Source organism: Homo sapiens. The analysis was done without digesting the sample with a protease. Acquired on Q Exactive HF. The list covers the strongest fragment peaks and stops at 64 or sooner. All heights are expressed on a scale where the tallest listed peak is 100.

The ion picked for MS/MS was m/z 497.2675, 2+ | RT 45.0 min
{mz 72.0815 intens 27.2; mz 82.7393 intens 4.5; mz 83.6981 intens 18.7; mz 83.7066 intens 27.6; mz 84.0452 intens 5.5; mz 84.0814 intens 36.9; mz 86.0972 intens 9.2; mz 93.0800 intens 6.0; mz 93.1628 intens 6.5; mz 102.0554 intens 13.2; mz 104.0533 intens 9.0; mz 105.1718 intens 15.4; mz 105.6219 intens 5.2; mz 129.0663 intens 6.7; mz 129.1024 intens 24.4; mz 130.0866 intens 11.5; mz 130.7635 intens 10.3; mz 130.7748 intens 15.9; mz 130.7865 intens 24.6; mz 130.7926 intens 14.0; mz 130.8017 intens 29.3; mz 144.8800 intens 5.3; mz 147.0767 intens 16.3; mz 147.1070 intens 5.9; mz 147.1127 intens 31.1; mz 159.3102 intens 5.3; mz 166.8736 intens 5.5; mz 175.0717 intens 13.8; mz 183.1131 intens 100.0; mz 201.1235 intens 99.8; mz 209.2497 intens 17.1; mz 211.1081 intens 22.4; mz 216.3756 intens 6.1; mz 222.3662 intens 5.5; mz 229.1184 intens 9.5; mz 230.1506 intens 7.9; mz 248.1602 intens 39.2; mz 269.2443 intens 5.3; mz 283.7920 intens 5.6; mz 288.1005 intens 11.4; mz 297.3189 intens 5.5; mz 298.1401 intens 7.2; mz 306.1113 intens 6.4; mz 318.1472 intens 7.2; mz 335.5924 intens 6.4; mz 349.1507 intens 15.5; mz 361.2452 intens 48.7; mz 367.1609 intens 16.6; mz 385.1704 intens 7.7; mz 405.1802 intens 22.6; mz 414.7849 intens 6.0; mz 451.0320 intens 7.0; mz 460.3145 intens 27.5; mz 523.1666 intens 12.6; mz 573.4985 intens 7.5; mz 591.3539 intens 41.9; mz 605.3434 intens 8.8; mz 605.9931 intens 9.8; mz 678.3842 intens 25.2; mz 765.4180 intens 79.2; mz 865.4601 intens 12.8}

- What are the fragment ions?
  201.1235 [a_2] | 765.4180 [y_7] | 361.2452 [y_3] | 591.3539 [y_5] | 248.1602 [y_2] | 84.0814 [Imm-K-NH3] | 147.1127 [y_1] | 460.3145 [y_4] | 72.0815 [Imm-V] | 678.3842 [y_6] | 129.1024 [y_1-H2O] | 405.1802 [VSSM internal] | 211.1081 [b_2-H2O] | 147.0767 [SS-CO internal] | 175.0717 [SS internal] | 102.0554 [a_1] | 130.0866 [y_1-NH3] | 288.1005 [SSM-H2O internal] | 229.1184 [b_2] | 86.0972 [Imm-L/I] | 104.0533 [Imm-M] | 230.1506 [y_2-H2O] | 385.1704 [b_4-H2O] | 298.1401 [b_3-H2O] | 318.1472 [SMV internal] | 306.1113 [SSM internal] | 84.0452 [Imm-E-H2O]

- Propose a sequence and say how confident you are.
  1. EVSSMVLTK, probability 99%

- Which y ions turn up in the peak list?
  y1, y2, y3, y4, y5, y6 and y7.